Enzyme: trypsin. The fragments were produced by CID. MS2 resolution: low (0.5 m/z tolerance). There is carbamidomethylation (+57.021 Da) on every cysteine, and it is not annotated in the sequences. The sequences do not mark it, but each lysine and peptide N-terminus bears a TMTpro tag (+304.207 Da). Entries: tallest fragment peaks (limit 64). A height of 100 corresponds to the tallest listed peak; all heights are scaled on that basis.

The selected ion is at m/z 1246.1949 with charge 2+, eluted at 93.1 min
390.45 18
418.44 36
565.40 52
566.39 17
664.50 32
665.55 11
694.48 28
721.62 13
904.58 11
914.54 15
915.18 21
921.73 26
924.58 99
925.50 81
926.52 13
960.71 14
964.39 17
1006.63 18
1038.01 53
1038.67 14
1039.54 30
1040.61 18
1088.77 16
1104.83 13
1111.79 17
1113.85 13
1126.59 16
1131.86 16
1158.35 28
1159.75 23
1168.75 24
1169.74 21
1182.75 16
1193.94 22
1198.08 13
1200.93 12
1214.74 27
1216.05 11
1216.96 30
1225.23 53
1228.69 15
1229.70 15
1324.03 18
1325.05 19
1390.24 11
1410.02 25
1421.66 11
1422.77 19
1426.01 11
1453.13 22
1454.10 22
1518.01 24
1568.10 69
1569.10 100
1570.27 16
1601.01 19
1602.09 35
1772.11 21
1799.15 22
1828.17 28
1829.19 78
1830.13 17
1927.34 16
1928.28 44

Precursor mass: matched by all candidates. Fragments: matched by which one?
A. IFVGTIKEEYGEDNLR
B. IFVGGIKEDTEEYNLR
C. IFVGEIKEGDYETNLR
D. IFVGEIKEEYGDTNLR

Choose B, IFVGGIKEDTEEYNLR.

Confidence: 0.99
Fragment matches: 565.40: y4, 694.48: y5, 924.58: y7, 1039.54: y8, 1168.75: y9, 1601.01: y10, 1828.17: y13, 914.54: y13++, 1038.01: y15++, 418.44: b1, 664.50: b3, 721.62: b4, 1324.03: b7, 1453.13: b8, 1568.10: b9, 390.45: a1, 964.39: y14++ or b12++, 566.39: y4 isotope, 665.55: b3 isotope, 1040.61: y8 isotope, 1169.74: y9 isotope, 1454.10: b8 isotope